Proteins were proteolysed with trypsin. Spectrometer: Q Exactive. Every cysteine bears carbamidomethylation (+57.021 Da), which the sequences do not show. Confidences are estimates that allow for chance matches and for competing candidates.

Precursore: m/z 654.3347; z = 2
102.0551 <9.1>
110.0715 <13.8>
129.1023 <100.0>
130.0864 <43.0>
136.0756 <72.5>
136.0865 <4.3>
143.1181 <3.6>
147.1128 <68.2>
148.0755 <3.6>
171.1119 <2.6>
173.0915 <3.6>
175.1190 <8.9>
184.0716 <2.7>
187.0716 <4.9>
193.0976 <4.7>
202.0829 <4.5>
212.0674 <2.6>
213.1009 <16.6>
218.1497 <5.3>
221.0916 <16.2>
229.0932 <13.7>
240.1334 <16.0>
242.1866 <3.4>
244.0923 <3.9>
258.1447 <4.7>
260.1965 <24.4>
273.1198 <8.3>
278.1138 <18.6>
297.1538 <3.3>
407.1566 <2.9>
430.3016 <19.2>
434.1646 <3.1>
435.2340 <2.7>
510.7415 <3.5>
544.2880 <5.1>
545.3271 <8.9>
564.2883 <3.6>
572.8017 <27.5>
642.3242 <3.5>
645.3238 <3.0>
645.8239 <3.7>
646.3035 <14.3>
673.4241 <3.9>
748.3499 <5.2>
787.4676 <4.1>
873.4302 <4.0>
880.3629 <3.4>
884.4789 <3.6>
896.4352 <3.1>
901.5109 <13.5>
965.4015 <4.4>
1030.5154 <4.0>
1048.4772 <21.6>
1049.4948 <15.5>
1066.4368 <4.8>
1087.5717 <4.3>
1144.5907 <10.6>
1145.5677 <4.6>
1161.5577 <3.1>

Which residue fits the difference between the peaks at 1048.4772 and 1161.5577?
The residue mass of leucine or isoleucine (L/I) is 113.0841, which matches the gap of 113.0805.

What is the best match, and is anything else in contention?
{"YGGENNKDGLIK": "very strong, 99%"}

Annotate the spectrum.
immonium E = 102.0551; y(1)-H2O = 129.1023; y(1)-NH3 = 130.0864; immonium Y = 136.0756; int GL-CO = 143.1181; y(1) = 147.1128; int GL = 171.1119; int GE = 187.0716; a(2) = 193.0976; b(2) = 221.0916; int NN = 229.0932; y(2)-H2O = 242.1866; int EN = 244.0923; y(2) = 260.1965; b(3) = 278.1138; b(4) = 407.1566; y(4) = 430.3016; y(10)²⁺ = 544.2880; y(5) = 545.3271; y(11)-NH3²⁺ = 564.2883; y(11)²⁺ = 572.8017; prec-H2O²⁺ = 645.3238; prec-NH3²⁺ = 645.8239; y(6) = 673.4241; y(7) = 787.4676; y(8)-NH3 = 884.4789; y(8) = 901.5109; b(10) = 1048.4772; y(10) = 1087.5717; y(11) = 1144.5907; b(11) = 1161.5577

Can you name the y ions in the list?
y1, y2, y4, y5, y6, y7, y8, y10 and y11.

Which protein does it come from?
Thioredoxin domain-containing protein (DPMN_031692, A0A9D4M3L0), residues 235 to 246.